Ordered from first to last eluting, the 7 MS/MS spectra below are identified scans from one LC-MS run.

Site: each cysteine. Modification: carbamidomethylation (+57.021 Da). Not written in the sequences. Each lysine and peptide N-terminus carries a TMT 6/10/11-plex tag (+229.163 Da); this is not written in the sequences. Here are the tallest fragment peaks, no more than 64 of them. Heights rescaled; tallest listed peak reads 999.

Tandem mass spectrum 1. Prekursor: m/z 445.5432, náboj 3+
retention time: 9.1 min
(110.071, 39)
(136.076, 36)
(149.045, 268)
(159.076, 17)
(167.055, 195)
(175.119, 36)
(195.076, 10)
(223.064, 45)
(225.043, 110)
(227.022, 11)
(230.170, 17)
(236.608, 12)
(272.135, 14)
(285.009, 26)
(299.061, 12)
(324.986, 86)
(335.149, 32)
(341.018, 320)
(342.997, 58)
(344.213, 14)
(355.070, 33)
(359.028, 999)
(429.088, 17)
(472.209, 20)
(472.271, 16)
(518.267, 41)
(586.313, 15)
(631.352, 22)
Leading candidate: NQNNYHCR
Match confidence: 90%
Molecular formula: C51[13C]4H84N19[15N]O17S
Bonds covered: 6 of 7
Residues whose order the peaks leave open: N4-Y5
Interpreted peaks: imm(H) at 110.071 | imm(Y) at 136.076 | y1 at 175.119 | whole tag at 230.170 | y3++ at 236.608 | y2 at 335.149 | b1 at 344.213 | y3 at 472.209 | b2 at 472.271 | b3 at 586.313

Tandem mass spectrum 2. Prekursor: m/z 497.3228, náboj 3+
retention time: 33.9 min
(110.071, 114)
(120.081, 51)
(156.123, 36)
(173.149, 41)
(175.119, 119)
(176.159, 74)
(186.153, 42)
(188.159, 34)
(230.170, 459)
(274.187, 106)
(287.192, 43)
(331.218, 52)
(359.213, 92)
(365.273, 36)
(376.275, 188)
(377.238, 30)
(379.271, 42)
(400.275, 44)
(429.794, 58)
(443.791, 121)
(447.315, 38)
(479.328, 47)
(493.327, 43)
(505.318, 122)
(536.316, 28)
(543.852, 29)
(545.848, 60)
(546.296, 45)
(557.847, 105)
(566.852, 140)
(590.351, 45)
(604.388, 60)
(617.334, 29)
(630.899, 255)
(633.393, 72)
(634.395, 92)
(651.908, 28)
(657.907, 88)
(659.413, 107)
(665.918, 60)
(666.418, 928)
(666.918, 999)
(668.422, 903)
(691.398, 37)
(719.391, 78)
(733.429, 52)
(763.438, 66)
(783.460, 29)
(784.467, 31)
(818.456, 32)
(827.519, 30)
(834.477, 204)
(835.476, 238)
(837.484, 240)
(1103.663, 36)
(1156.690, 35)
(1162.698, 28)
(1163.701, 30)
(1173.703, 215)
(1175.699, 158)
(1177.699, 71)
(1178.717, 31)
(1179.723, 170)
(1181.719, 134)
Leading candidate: GLKEVEK
Match confidence: 90%
Molecular formula: C59[13C]12H123N12[15N]3O18
Bonds covered: 6 of 6
Residues whose order the peaks leave open: none
Interpreted peaks: whole tag at 230.170 | b1 at 287.192 | y1 at 376.275 | b3++ at 379.271 | b2 at 400.275 | b4++ at 443.791 | b5++ at 493.327 | y2 at 505.318 | y5++ at 545.848 | b6++ at 557.847 | y3 at 604.388 | y4 at 733.429

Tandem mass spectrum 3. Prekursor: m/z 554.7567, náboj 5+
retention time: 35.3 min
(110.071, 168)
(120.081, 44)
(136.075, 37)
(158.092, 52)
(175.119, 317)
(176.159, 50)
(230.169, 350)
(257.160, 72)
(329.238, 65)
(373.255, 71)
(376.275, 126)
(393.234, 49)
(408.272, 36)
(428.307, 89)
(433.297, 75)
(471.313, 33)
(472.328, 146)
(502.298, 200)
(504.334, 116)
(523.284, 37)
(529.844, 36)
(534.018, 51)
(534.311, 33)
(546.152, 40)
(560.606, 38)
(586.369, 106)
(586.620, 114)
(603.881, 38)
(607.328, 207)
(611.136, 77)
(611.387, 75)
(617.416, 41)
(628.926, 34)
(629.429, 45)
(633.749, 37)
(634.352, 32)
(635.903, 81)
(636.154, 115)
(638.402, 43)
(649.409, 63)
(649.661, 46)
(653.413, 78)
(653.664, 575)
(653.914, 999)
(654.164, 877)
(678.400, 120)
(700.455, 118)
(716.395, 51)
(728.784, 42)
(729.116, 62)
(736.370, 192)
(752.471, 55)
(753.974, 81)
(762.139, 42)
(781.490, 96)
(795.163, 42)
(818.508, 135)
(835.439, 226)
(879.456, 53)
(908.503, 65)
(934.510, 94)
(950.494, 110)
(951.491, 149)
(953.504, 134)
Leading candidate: VVPEKGTADKKPAVGK
Match confidence: 90%
Molecular formula: C112[13C]20H226N25[15N]5O32
Bonds covered: 6 of 15
Residues whose order the peaks leave open: P3-D9, P12-V14
Interpreted peaks: whole tag at 230.169 | b1 at 329.238 | y1 at 376.275 | b2 at 428.307 | y2 at 433.297 | y7+++ at 472.328 | b9++ at 678.400 | y5 at 700.455 | y14+++ at 781.490

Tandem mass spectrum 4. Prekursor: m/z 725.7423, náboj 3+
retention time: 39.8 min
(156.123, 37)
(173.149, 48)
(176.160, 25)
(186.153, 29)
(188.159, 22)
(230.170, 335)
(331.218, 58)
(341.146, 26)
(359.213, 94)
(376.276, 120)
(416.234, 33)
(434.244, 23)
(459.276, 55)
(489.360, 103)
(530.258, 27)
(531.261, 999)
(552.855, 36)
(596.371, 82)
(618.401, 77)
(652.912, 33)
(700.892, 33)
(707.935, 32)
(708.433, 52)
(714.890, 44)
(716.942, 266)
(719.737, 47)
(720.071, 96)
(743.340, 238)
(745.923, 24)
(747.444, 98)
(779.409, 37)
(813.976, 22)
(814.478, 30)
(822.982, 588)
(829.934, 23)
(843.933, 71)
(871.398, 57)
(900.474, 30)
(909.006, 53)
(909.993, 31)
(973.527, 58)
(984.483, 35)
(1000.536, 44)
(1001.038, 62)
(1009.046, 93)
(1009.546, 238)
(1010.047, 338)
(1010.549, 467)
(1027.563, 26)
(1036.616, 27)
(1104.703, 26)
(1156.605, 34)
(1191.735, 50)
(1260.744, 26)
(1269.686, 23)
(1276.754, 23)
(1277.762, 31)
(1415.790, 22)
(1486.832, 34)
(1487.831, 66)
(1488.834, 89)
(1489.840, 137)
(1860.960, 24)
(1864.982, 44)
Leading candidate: EGDPDQLSKEELK
Match confidence: 99%
Molecular formula: C86[13C]12H162N19[15N]3O32
Bonds covered: 11 of 12
Residues whose order the peaks leave open: P4-D5
Interpreted peaks: whole tag at 230.170 | a1 at 331.218 | internal-PDQ at 341.146 | b1 at 359.213 | y1 at 376.276 | b2 at 416.234 | y2 at 489.360 | b3 at 531.261 | y5++ at 552.855 | y6++ at 596.371 | y3 at 618.401 | y7++ at 652.912 | y8-H2O++ at 707.935 | y8-NH3++ at 708.433 | b9++ at 714.890 | y8++ at 716.942 | precursor-H2O+++ at 719.737 | precursor-NH3+++ at 720.071 | b5 at 743.340 | y4 at 747.444 | b10++ at 779.409 | y10-H2O++ at 813.976 | y10-H2O++ iso1 at 814.478 | y10++ at 822.982 | b11++ at 843.933 | b6 at 871.398 | b12++ at 900.474 | y12++ at 909.006 | b7 at 984.483 | y5 at 1104.703 | y6 at 1191.735

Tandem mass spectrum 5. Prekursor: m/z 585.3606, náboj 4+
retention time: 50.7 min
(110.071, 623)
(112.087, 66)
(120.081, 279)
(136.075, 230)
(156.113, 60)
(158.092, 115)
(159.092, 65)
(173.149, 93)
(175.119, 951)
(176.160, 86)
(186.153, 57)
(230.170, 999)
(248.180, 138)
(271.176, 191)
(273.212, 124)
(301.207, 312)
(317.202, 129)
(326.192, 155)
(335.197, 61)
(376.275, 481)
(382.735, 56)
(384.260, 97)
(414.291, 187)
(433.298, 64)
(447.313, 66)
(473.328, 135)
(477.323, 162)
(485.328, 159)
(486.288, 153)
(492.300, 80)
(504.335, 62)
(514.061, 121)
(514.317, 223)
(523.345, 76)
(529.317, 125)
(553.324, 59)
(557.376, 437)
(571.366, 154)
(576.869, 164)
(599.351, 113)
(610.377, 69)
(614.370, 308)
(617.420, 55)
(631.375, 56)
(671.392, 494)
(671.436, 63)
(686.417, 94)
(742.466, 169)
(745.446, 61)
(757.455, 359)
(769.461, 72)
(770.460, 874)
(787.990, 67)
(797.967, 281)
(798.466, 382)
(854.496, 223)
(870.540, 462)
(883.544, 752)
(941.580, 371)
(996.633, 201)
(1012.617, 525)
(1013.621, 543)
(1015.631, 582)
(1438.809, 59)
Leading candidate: NGIHLYLKPLGPGSGK
Match confidence: 90%
Molecular formula: C100[13C]12H183N24[15N]3O26
Bonds covered: 5 of 15
Residues whose order the peaks leave open: N1-I3, Y6-S14
Interpreted peaks: imm(H) at 110.071 | imm(Y) at 136.075 | whole tag at 230.170 | b4++ at 326.192 | y1 at 376.275 | b5++ at 382.735 | y2 at 433.298 | b3 at 514.317 | y11++ at 787.990
Likely also present: ALAEGVLLR (2+), giving y1 at 175.119 | b2 at 414.291 | b3 at 485.328 | y5 at 557.376 | b4 at 614.370 | b5 at 671.392 | y6 at 686.417 | y7 at 757.455 | b6 at 770.460 | y8 at 870.540 | b7 at 883.544 | b8 at 996.633

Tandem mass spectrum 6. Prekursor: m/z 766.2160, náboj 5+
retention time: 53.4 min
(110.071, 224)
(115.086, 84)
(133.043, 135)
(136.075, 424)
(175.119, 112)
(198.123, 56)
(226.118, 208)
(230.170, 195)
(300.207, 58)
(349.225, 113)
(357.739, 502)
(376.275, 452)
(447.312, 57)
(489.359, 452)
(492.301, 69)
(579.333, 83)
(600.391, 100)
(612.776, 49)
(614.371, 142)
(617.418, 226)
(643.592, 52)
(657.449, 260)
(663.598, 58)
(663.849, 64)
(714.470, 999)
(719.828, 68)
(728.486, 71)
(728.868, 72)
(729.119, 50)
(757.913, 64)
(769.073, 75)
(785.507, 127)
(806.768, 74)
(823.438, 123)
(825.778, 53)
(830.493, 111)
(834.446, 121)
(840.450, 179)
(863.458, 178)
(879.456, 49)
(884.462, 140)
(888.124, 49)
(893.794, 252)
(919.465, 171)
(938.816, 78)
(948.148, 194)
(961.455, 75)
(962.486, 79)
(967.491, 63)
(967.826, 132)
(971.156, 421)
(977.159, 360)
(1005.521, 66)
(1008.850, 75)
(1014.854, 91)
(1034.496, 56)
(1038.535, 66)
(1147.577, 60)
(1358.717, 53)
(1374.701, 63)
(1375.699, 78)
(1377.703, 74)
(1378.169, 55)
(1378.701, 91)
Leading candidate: YVSHGATGKGNDQVRFELTCYSLAPQIK
Match confidence: 99%
Molecular formula: C162[13C]12H275N42[15N]3O49S
Bonds covered: 14 of 27
Residues whose order the peaks leave open: Y1-V2, H4-D12, Q13-E17
Interpreted peaks: imm(H) at 110.071 | imm(C(cam)) at 133.043 | imm(Y) at 136.075 | internal-PQ-CO at 198.123 | internal-PQ at 226.118 | whole tag at 230.170 | y4-NH3++ at 349.225 | y4++ at 357.739 | y1 at 376.275 | y2 at 489.359 | b2 at 492.301 | b3 at 579.333 | y3-NH3 at 600.391 | y3 at 617.418 | y4 at 714.470 | b17+++ at 769.073 | y5 at 785.507 | b18+++ at 806.768 | b12++ at 823.438 | b19+++ at 840.450 | b20+++ at 893.794 | b21+++ at 948.148 | b22+++ at 977.159 | b23+++ at 1014.854 | b24+++ at 1038.535

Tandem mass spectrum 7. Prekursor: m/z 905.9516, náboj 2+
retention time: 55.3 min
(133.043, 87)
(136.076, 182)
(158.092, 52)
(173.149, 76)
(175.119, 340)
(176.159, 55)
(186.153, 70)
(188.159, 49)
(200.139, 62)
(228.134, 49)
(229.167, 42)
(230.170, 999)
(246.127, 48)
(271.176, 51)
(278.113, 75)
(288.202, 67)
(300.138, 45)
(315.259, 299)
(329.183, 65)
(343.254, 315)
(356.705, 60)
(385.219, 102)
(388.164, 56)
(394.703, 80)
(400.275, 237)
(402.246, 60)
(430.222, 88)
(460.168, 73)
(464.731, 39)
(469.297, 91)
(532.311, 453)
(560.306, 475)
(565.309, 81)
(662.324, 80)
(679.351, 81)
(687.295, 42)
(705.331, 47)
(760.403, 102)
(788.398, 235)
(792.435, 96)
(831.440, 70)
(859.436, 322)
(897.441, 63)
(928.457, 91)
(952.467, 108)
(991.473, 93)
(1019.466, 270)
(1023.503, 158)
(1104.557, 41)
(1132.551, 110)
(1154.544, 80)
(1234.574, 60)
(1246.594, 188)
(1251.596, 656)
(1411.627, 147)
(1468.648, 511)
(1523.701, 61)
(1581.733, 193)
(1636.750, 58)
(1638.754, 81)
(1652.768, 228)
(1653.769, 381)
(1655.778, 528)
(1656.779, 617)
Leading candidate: LGCPMACLNYNIR
Match confidence: 99%
Molecular formula: C74[13C]4H128N21[15N]O21S3
Bonds covered: 12 of 12
Residues whose order the peaks leave open: none
Interpreted peaks: imm(C(cam)) at 133.043 | imm(Y) at 136.076 | y1-NH3 at 158.092 | y1 at 175.119 | internal-LN-CO at 200.139 | internal-LN at 228.134 | whole tag at 230.170 | y2-NH3 at 271.176 | internal-NY at 278.113 | y2 at 288.202 | internal-PMA at 300.138 | a1 at 315.259 | b1 at 343.254 | y3-NH3 at 385.219 | internal-CLN at 388.164 | b2 at 400.275 | y3 at 402.246 | internal-CPMA at 460.168 | a3 at 532.311 | b3 at 560.306 | y4 at 565.309 | y5-NH3 at 662.324 | y5 at 679.351 | internal-PMACLN at 687.295 | a5 at 760.403 | b5 at 788.398 | y6 at 792.435 | a6 at 831.440 | b6 at 859.436 | precursor-NH3++ at 897.441 | y7 at 952.467 | a7 at 991.473 | b7 at 1019.466 | y8 at 1023.503 | a8 at 1104.557 | b8 at 1132.551 | y9 at 1154.544 | y10-NH3 at 1234.574 | b9 at 1246.594 | y10 at 1251.596 | y11 at 1411.627 | y12 at 1468.648 | b11 at 1523.701

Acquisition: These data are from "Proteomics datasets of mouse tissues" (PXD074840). The sample material stems from Mus musculus. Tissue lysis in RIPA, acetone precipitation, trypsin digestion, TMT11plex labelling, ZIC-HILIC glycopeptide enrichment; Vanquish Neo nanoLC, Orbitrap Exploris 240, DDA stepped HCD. Experimental condition: strain: C57BL/6N; sex: male and female mixed in TMT set. Digestion: trypsin. For these measurements the instrument was Orbitrap Exploris 240 and fragmentation was done by HCD.